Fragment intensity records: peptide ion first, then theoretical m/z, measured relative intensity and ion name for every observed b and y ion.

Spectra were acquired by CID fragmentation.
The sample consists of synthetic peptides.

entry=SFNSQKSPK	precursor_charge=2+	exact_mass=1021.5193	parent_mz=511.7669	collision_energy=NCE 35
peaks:
mz=147.113 int=2 (y1+)
mz=235.108 int=24 (b2+)
mz=244.166 int=36 (y2+)
mz=294.179 int=2 (y5++)
mz=331.198 int=64 (y3+)
mz=337.695 int=4 (y6++)
mz=346.672 int=1 (b6++)
mz=349.151 int=6 (b3+)
mz=390.188 int=2 (b7++)
mz=394.717 int=87 (y7++)
mz=436.183 int=10 (b4+)
mz=438.714 int=6 (b8++)
mz=459.293 int=24 (y4+)
mz=468.251 int=32 (y8++)
mz=564.241 int=18 (b5+)
mz=587.351 int=17 (y5+)
mz=674.383 int=56 (y6+)
mz=692.336 int=20 (b6+)
mz=779.368 int=61 (b7+)
mz=788.426 int=100 (y7+)
mz=876.421 int=9 (b8+)
mz=935.495 int=1 (y8+)

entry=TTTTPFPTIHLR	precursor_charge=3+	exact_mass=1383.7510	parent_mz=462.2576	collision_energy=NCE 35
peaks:
mz=175.119 int=4 (y1+)
mz=203.103 int=10 (b2+)
mz=213.135 int=1 (y3++)
mz=269.677 int=1 (y4++)
mz=288.203 int=1 (y2+)
mz=304.150 int=1 (b3+)
mz=368.727 int=6 (y6++)
mz=405.198 int=2 (b4+)
mz=425.262 int=1 (y3+)
mz=442.261 int=100 (y7++)
mz=490.787 int=39 (y8++)
mz=502.251 int=1 (b5+)
mz=538.346 int=1 (y4+)
mz=541.311 int=14 (y9++)
mz=591.835 int=44 (y10++)
mz=605.827 int=1 (b11++)
mz=639.394 int=1 (y5+)
mz=642.359 int=2 (y11++)
mz=649.319 int=1 (b6+)
mz=736.446 int=3 (y6+)
mz=847.420 int=1 (b8+)
mz=883.515 int=1 (y7+)
mz=960.504 int=1 (b9+)
mz=980.568 int=1 (y8+)

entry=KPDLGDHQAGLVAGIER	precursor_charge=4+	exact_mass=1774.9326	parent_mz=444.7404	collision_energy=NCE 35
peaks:
mz=171.095 int=2 (b3++)
mz=175.119 int=1 (y1+)
mz=209.126 int=3 (y3++)
mz=226.155 int=1 (b2+)
mz=237.637 int=7 (y4++)
mz=256.147 int=1 (b5++)
mz=273.156 int=35 (y5++)
mz=304.162 int=16 (y2+)
mz=313.661 int=1 (b6++)
mz=322.690 int=7 (y6++)
mz=340.502 int=1 (b10+++)
mz=341.182 int=1 (b3+)
mz=378.196 int=2 (b11+++)
mz=382.190 int=1 (b7++)
mz=384.216 int=1 (y11+++)
mz=417.246 int=14 (y3+)
mz=454.266 int=6 (b4+)
mz=474.267 int=56 (y4+)
mz=507.291 int=1 (y10++)
mz=517.602 int=1 (y15+++)
mz=534.614 int=1 (b16+++)
mz=545.304 int=37 (y5+)
mz=566.791 int=100 (b11++)
mz=626.314 int=1 (b6+)
mz=633.333 int=1 (y12++)
mz=644.373 int=1 (y6+)
mz=651.844 int=23 (b13++)
mz=718.386 int=1 (y14++)
mz=763.373 int=1 (b7+)
mz=962.469 int=1 (b9+)

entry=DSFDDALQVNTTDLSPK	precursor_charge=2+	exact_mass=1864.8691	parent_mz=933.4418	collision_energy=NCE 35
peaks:
mz=331.198 int=7 (y3+)
mz=350.135 int=1 (b3+)
mz=438.227 int=1 (y8++)
mz=444.282 int=5 (y4+)
mz=465.162 int=2 (b4+)
mz=487.761 int=1 (y9++)
mz=559.309 int=11 (y5+)
mz=580.189 int=6 (b5+)
mz=608.333 int=1 (y11++)
mz=643.851 int=1 (y12++)
mz=651.226 int=10 (b6+)
mz=660.356 int=12 (y6+)
mz=758.878 int=2 (y14++)
mz=761.404 int=12 (y7+)
mz=764.310 int=34 (b7+)
mz=832.412 int=4 (y15++)
mz=875.447 int=100 (y8+)
mz=875.928 int=100 (y16++)
mz=892.368 int=27 (b8+)
mz=974.515 int=64 (y9+)
mz=991.437 int=55 (b9+)
mz=1102.574 int=60 (y10+)
mz=1105.480 int=7 (b10+)
mz=1206.527 int=7 (b11+)
mz=1215.658 int=22 (y11+)
mz=1286.695 int=11 (y12+)
mz=1307.575 int=7 (b12+)
mz=1401.722 int=5 (y13+)
mz=1422.602 int=4 (b13+)
mz=1516.749 int=2 (y14+)
mz=1535.686 int=14 (b14+)
mz=1622.718 int=18 (b15+)

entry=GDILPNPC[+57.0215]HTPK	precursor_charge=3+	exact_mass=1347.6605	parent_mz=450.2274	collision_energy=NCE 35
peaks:
mz=147.113 int=2 (y1+)
mz=173.056 int=8 (b2+)
mz=173.110 int=8 (y3++)
mz=241.640 int=1 (y4++)
mz=244.166 int=3 (y2+)
mz=286.140 int=16 (b3+)
mz=345.213 int=1 (y3+)
mz=370.181 int=4 (y6++)
mz=399.224 int=28 (b4+)
mz=427.203 int=30 (y7++)
mz=475.729 int=98 (y8++)
mz=482.272 int=1 (y4+)
mz=532.271 int=92 (y9++)
mz=553.258 int=16 (b10++)
mz=588.813 int=100 (y10++)
mz=601.785 int=11 (b11++)
mz=610.320 int=3 (b6+)
mz=642.303 int=1 (y5+)
mz=646.327 int=4 (y11++)
mz=707.372 int=1 (b7+)
mz=739.356 int=1 (y6+)
mz=853.398 int=1 (y7+)
mz=867.403 int=1 (b8+)
mz=950.451 int=1 (y8+)
mz=1004.462 int=1 (b9+)

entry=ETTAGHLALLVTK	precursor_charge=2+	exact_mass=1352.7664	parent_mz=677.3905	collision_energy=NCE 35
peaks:
mz=231.098 int=9 (b2+)
mz=248.160 int=32 (y2+)
mz=332.145 int=3 (b3+)
mz=347.229 int=30 (y3+)
mz=355.677 int=1 (b7++)
mz=379.263 int=1 (y7++)
mz=403.182 int=3 (b4+)
mz=447.738 int=9 (b9++)
mz=447.792 int=9 (y8++)
mz=460.204 int=26 (b5+)
mz=460.313 int=26 (y4+)
mz=476.303 int=8 (y9++)
mz=504.280 int=5 (b10++)
mz=511.821 int=25 (y10++)
mz=562.345 int=100 (y11++)
mz=573.397 int=27 (y5+)
mz=597.263 int=17 (b6+)
mz=604.338 int=32 (b12++)
mz=612.869 int=36 (y12++)
mz=644.434 int=78 (y6+)
mz=710.347 int=23 (b7+)
mz=757.518 int=55 (y7+)
mz=781.384 int=20 (b8+)
mz=894.468 int=96 (b9+)
mz=894.577 int=96 (y8+)
mz=951.599 int=86 (y9+)
mz=1007.552 int=49 (b10+)
mz=1022.636 int=24 (y10+)
mz=1106.620 int=50 (b11+)
mz=1123.683 int=17 (y11+)
mz=1207.668 int=20 (b12+)
mz=1224.731 int=3 (y12+)

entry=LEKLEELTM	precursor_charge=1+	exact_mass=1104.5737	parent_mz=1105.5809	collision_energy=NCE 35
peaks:
mz=364.190 int=1 (y3+)
mz=371.229 int=3 (b3+)
mz=484.313 int=12 (b4+)
mz=493.233 int=1 (y4+)
mz=613.356 int=48 (b5+)
mz=622.275 int=1 (y5+)
mz=735.359 int=2 (y6+)
mz=742.398 int=35 (b6+)
mz=855.482 int=100 (b7+)
mz=863.454 int=18 (y7+)
mz=956.530 int=78 (b8+)
mz=992.497 int=1 (y8+)

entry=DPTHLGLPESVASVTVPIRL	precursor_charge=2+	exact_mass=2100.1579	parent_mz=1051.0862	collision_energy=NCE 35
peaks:
mz=314.135 int=1 (b3+)
mz=401.287 int=1 (y3+)
mz=451.194 int=2 (b4+)
mz=498.340 int=23 (y4+)
mz=524.259 int=1 (b10++)
mz=564.278 int=8 (b5+)
mz=571.351 int=1 (y11++)
mz=597.408 int=4 (y5+)
mz=609.312 int=1 (b12++)
mz=621.299 int=7 (b6+)
mz=684.398 int=1 (y13++)
mz=698.456 int=13 (y6+)
mz=702.362 int=1 (b14++)
mz=734.383 int=33 (b7+)
mz=769.451 int=1 (y15++)
mz=797.524 int=4 (y7+)
mz=802.420 int=2 (b16++)
mz=825.993 int=2 (y16++)
mz=831.436 int=3 (b8+)
mz=850.946 int=2 (b17++)
mz=884.556 int=6 (y8+)
mz=894.523 int=31 (y17++)
mz=907.488 int=1 (b18++)
mz=945.046 int=13 (y18++)
mz=955.594 int=11 (y9+)
mz=960.479 int=4 (b9+)
mz=985.539 int=23 (b19++)
mz=993.573 int=86 (y19++)
mz=1054.662 int=1 (y10+)
mz=1141.694 int=8 (y11+)
mz=1146.579 int=3 (b11+)
mz=1217.616 int=3 (b12+)
mz=1270.737 int=3 (y12+)
mz=1304.648 int=2 (b13+)
mz=1367.789 int=100 (y13+)
mz=1403.717 int=6 (b14+)
mz=1480.873 int=7 (y14+)
mz=1504.764 int=2 (b15+)
mz=1537.895 int=32 (y15+)
mz=1603.833 int=14 (b16+)
mz=1650.979 int=10 (y16+)
mz=1700.885 int=1 (b17+)
mz=1788.038 int=1 (y17+)
mz=1813.969 int=1 (b18+)
mz=1889.085 int=1 (y18+)

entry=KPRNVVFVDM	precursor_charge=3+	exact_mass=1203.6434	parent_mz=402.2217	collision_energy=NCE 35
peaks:
mz=113.581 int=1 (b2++)
mz=150.058 int=9 (y1+)
mz=226.155 int=1 (b2+)
mz=265.085 int=5 (y2+)
mz=298.187 int=1 (b5++)
mz=347.722 int=1 (b6++)
mz=364.154 int=1 (y3+)
mz=382.256 int=1 (b3+)
mz=421.256 int=2 (b7++)
mz=470.790 int=21 (b8++)
mz=490.255 int=1 (y8++)
mz=496.299 int=1 (b4+)
mz=511.222 int=1 (y4+)
mz=528.303 int=100 (b9++)
mz=595.367 int=1 (b5+)
mz=610.291 int=1 (y5+)
mz=694.436 int=1 (b6+)
mz=709.359 int=1 (y6+)
mz=841.504 int=1 (b7+)
mz=940.573 int=1 (b8+)